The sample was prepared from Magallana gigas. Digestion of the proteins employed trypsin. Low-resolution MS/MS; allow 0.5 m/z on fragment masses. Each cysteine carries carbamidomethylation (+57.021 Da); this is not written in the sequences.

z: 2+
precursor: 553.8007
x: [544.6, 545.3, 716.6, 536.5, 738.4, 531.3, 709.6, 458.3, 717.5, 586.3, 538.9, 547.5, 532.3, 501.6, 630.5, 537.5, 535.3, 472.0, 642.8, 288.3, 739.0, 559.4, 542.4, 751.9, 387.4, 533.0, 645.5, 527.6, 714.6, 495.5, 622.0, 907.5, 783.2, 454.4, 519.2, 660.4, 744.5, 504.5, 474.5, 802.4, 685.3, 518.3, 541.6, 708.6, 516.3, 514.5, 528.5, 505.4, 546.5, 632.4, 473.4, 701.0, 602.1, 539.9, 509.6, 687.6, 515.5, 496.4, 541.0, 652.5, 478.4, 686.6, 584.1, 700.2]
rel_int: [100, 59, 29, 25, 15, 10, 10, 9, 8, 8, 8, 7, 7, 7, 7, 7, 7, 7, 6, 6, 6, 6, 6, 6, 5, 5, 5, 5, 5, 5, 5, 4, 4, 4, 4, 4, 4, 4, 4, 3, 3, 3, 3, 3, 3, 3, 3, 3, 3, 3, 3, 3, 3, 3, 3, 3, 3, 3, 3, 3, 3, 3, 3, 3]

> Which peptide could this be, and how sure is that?
QAYNATAVIR
Confidence in the match: 99%

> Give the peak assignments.
288.3: y2
387.4: y3
458.3: y4
559.4: y5
630.5: y6
744.5: y7
907.5: y8
531.3: b5-NH3
632.4: b6-NH3
802.4: b8-NH3
544.6: p-H2O^2+

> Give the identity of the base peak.
It is p-H2O^2+ at m/z 544.6: the whole peptide after loss of water.